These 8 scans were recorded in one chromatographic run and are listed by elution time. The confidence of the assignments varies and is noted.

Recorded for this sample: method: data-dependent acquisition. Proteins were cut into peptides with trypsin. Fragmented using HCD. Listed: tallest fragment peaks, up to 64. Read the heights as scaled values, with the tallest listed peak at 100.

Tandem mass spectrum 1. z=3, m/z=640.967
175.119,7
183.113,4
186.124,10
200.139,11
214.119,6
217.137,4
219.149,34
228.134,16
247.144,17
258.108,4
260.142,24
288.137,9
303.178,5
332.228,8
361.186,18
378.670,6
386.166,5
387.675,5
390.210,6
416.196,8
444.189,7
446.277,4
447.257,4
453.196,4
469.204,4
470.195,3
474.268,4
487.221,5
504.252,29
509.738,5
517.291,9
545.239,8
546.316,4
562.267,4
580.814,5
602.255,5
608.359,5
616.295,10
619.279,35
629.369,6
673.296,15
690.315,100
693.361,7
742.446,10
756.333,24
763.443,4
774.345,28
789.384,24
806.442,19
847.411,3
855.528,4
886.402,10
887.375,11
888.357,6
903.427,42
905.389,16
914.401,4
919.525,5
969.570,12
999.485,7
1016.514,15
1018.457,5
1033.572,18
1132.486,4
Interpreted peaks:
- y1, 175.119
- y3, 303.178
- y4, 390.210
- y5, 504.252
- y6, 619.279
- y7, 690.315
- y8, 789.384
- y9, 903.427
- y10, 1016.514
- b2, 288.137
- b3, 416.196
- b4, 545.239
- b5, 673.296
- b6, 774.345
- b7, 905.389
- y5-NH3, 487.221
- y6-NH3, 602.255
- y9-NH3, 886.402
- y10-NH3, 999.485
- y12-NH3^2, 616.295
- b6-H2O, 756.333
- b7-H2O, 887.375
- b7-NH3, 888.357
- a2, 260.142
- internal NV-CO, 186.124
- internal LN-CO, 200.139
- internal NV, 214.119
- internal LN, 228.134
- internal QE, 258.108
- internal QEQ, 386.166
Sequence: (+43.01)-MIQEQTMLNVADNSGAR (prob. 0.55)
Neutral mass: 1919.879 Da

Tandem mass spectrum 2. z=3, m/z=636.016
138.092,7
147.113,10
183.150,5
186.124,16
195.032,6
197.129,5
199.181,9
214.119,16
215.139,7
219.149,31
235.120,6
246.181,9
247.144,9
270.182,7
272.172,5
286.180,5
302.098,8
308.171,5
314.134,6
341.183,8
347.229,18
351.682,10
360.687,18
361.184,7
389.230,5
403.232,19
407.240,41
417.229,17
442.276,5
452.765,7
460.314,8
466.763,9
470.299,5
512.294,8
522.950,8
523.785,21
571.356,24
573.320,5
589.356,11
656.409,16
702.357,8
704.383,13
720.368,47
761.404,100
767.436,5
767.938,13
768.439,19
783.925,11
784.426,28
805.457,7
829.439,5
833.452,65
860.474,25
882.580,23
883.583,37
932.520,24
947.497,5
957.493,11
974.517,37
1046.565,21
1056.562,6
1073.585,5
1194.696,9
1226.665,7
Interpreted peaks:
- y1, 147.113
- y2, 246.181
- y3, 347.229
- y4, 460.314
- y5, 589.356
- y6, 704.383
- y7, 761.404
- y8, 860.474
- y9, 974.517
- y10, 1073.585
- b2, 270.182
- b3, 407.240
- b6, 720.368
- b6^2, 360.687
- b7, 833.452
- b7^2, 417.229
- b8, 932.520
- b8^2, 466.763
- b9, 1046.565
- b9^2, 523.785
- b10^2, 573.320
- y5-H2O^2, 286.180
- y9-NH3, 957.493
- y10-NH3, 1056.562
- b3-H2O, 389.230
- b6-H2O, 702.357
- b6-H2O^2, 351.682
- a7, 805.457
- internal VN-CO, 186.124
- internal IT-H2O, 197.129
- internal VN, 214.119
- internal IT, 215.139
- internal HP, 235.120
- internal GDE, 302.098
- internal K(+42.01)H, 308.171
- internal PSE, 314.134
Sequence: VK(+42.01)HPSEIVNVGDEITVK (prob. 0.70) / (+42.01)-VKHPSEIVNVGDEITVK (prob. 0.15)
The peaks do not settle the modification site.
Neutral mass: 1905.026 Da

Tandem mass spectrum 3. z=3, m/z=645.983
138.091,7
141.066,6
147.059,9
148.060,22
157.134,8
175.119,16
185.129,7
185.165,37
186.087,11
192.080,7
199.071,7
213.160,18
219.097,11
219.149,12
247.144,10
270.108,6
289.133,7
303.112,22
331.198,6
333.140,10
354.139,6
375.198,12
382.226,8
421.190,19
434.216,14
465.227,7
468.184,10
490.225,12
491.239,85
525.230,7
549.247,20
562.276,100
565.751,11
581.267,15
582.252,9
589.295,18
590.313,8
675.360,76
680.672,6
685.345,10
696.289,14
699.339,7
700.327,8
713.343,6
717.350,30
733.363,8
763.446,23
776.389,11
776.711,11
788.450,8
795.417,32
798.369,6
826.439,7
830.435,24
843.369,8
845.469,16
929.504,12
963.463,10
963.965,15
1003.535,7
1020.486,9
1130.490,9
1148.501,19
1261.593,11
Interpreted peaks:
- y1, 175.119
- y4, 434.216
- y5, 491.239
- y6, 562.276
- y7, 675.360
- y8, 788.450
- y9, 845.469
- y11, 1003.535
- b3, 421.190
- b4, 549.247
- b11, 1148.501
- b12, 1261.593
- y2-NH3, 289.133
- y15-H2O^2, 685.345
- b11-H2O, 1130.490
- internal IA-CO, 157.134
- internal IA, 185.129
- internal AGG, 186.087
Sequence: (+43.01)-VFMQPASEGTGIIAGGAMR (prob. 0.80)
Neutral mass: 1934.927 Da

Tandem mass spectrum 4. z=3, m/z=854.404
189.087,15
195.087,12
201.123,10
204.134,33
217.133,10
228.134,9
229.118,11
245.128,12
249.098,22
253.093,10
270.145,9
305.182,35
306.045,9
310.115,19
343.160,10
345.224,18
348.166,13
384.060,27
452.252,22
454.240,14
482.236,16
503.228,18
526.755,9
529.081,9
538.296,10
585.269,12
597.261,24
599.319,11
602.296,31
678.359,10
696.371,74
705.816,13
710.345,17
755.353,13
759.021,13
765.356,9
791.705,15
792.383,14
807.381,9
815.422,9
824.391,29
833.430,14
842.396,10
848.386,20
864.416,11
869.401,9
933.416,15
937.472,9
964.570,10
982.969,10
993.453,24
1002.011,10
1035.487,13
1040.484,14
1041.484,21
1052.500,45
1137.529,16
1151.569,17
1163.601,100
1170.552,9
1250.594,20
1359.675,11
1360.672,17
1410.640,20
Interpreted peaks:
- y2, 204.134
- y3, 305.182
- y4, 452.252
- y5, 599.319
- y6, 696.371
- y7, 833.430
- y8, 993.453
- y10, 1250.594
- y11, 1410.640
- y11^2, 705.816
- y12^2, 755.353
- y14^2, 869.401
- y16^2, 982.969
- y17^2, 1040.484
- y19^2, 1137.529
- y20^3, 791.705
- b2, 189.087
- b5, 482.236
- b6, 597.261
- b7, 710.345
- b8, 824.391
- b9, 937.472
- b10, 1052.500
- b10^2, 526.755
- b11, 1151.569
- b16^2, 933.416
- y6-H2O, 678.359
- y7-H2O, 815.422
- b3-H2O, 270.145
- a5, 454.240
- internal GH, 195.087
- internal TV, 201.123
- internal PF-CO, 217.133
- internal LN, 228.134
- internal DL, 229.118
- internal PF, 245.128
- internal HD, 253.093
- internal GHD, 310.115
- internal DLN, 343.160
Sequence: STVGHDLNLDVC(+57.02)SK(+42.01)C(+57.02)HPFFTGK (prob. 0.90)
Neutral mass: 2560.190 Da

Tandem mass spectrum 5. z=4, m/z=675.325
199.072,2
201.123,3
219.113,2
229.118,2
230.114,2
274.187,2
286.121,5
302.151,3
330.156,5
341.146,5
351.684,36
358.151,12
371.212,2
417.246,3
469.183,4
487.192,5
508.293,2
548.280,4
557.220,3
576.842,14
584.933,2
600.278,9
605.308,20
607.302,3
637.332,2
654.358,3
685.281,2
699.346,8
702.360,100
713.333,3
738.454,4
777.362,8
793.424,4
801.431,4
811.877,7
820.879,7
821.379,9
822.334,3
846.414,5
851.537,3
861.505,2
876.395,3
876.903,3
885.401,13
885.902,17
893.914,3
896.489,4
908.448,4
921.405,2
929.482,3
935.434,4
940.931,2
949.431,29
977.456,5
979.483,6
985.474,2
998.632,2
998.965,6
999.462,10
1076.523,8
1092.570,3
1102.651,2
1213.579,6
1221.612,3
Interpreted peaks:
- y3, 417.246
- y4, 548.280
- y5, 605.308
- y6, 702.360
- y6^2, 351.684
- y7, 801.431
- y8, 929.482
- y14^2, 811.877
- b2, 358.151
- b3, 487.192
- b4, 600.278
- b5, 699.346
- b6, 846.414
- b7, 977.456
- b8, 1076.523
- b9, 1213.579
- b11^2, 713.333
- b12^2, 777.362
- b13^2, 820.879
- b14^2, 885.401
- b15^2, 949.431
- b16^2, 998.965
- b3-H2O, 469.183
- b14-H2O^2, 876.395
- a2, 330.156
- internal PGM, 286.121
- internal GMI, 302.151
- internal PDQ, 341.146
- internal PDQSE, 557.220
- internal PDQSEQ, 685.281
- b13^2 isotope, 821.379
- b14-H2O^2 isotope, 876.903
- b14^2 isotope, 885.902
- b16^2 isotope, 999.462
Sequence: H(+57.02)YEIVFMVHPDQSEQVPGMIER (prob. 0.60) / (+57.02)-HYEIVFMVHPDQSEQVPGMIER (prob. 0.10)
The peaks do not settle the modification site.
Neutral mass: 2697.271 Da

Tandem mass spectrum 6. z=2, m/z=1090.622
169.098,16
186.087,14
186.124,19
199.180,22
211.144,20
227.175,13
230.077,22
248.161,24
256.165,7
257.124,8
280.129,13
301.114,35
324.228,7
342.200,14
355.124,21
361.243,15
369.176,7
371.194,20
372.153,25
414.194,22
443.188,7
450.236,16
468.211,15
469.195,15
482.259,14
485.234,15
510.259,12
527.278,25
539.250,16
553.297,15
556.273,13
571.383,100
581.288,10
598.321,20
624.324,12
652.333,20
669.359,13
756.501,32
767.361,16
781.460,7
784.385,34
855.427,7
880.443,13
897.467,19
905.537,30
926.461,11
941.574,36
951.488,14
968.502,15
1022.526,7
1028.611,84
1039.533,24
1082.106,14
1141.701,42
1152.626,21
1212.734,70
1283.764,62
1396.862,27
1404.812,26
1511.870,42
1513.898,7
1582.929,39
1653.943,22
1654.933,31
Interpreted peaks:
- y2, 248.161
- y3, 361.243
- y5, 571.383
- y6, 756.501
- y8, 941.574
- y9, 1028.611
- y10, 1141.701
- y11, 1212.734
- y12, 1283.764
- y13, 1396.862
- y14, 1511.870
- y15, 1582.929
- y16, 1653.943
- b2, 227.175
- b3, 342.200
- b5, 527.278
- b6, 598.321
- b7, 669.359
- b8, 784.385
- b9, 897.467
- b10, 968.502
- b11, 1039.533
- b12, 1152.626
- b5-NH3, 510.259
- b6-NH3, 581.288
- b7-NH3, 652.333
- b8-NH3, 767.361
- b9-NH3, 880.443
- b10-NH3, 951.488
- b11-NH3, 1022.526
- a2, 199.180
- prec-NH3^2, 1082.106
- internal NA, 186.087
- internal PL, 211.144
- internal DN, 230.077
- internal LAA, 256.165
- internal NAA, 257.124
- internal DNA, 301.114
- internal PLI, 324.228
- internal AADL, 371.194
- internal DNAA, 372.153
- y16 isotope, 1654.933
Sequence: LLDNAAADLAAISGQK(+57.02)PLITK (prob. 0.90)
Neutral mass: 2179.229 Da

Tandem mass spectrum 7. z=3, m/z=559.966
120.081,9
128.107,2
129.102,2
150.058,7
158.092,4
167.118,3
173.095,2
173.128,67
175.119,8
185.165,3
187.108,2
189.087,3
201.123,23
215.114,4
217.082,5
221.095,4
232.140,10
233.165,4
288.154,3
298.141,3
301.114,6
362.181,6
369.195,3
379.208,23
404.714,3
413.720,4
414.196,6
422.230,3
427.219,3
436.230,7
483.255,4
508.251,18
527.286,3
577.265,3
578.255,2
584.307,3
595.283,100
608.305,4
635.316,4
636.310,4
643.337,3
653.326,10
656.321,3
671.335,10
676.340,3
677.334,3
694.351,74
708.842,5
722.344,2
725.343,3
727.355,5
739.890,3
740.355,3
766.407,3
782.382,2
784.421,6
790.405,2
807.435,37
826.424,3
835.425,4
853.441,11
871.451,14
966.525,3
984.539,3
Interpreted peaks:
- y1, 175.119
- y2, 232.140
- y3, 379.208
- y4, 508.251
- y5, 595.283
- y6, 694.351
- y7, 807.435
- b2, 201.123
- b3, 288.154
- b9, 871.451
- b9^2, 436.230
- b10, 984.539
- y1-NH3, 158.092
- y2-NH3, 215.114
- y3-NH3, 362.181
- y5-NH3, 578.255
- y6-H2O, 676.340
- y7-NH3, 790.405
- b8-H2O, 725.343
- b9-H2O, 853.441
- b9-H2O^2, 427.219
- b10-H2O, 966.525
- a2, 173.128
- internal VS, 187.108
- internal SE-CO, 189.087
- internal SE, 217.082
- immonium F, 120.081
Sequence: SLST(-18.01)EATAKIVSEFGR (prob. 0.15) / SLSTEAT(-18.01)AKIVSEFGR (prob. 0.15) / SLSTE(-18.01)ATAKIVSEFGR (prob. 0.10)
The peaks do not settle the modification site.
Neutral mass: 1676.876 Da

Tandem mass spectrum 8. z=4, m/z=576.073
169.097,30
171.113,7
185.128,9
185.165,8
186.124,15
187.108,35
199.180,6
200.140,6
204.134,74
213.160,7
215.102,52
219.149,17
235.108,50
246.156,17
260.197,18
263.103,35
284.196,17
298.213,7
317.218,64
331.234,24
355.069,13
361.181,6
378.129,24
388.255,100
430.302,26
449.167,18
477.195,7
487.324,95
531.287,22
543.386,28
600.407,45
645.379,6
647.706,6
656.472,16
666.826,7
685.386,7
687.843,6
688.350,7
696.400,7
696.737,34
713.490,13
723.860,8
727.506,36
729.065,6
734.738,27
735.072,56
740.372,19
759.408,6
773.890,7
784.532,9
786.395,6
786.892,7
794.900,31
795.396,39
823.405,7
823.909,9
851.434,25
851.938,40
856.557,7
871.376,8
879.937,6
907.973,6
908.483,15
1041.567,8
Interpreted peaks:
- y1, 204.134
- y2, 317.218
- y3, 388.255
- y4, 487.324
- y5, 600.407
- y6, 713.490
- y7, 784.532
- y18^3, 696.400
- y19^3, 734.738
- b2, 215.102
- b4, 477.195
- b14^2, 794.900
- b15^2, 851.434
- b16^2, 907.973
- y1-H2O, 186.124
- a2, 187.108
- internal VA, 171.113
- internal AL, 185.128
- internal LV-CO, 185.165
- internal LV, 213.160
- internal DF-CO, 235.108
- internal DF, 263.103
- internal LVA, 284.196
- internal ALL, 298.213
- internal DFD, 378.129
- internal DFDA, 449.167
- y19^3 isotope, 735.072
- b14^2 isotope, 795.396
- b15^2 isotope, 851.938
Sequence: VDFDADKLKENLEALLVALK(+57.02) (prob. 0.25) / VDFDADK(+57.02)LKENLEALLVALK (prob. 0.15) / VDFDADKLK(+57.02)ENLEALLVALK (prob. 0.10) / VDFDADKLKE(+57.02)NLEALLVALK (prob. 0.10)
The peaks do not settle the modification site.
Neutral mass: 2300.263 Da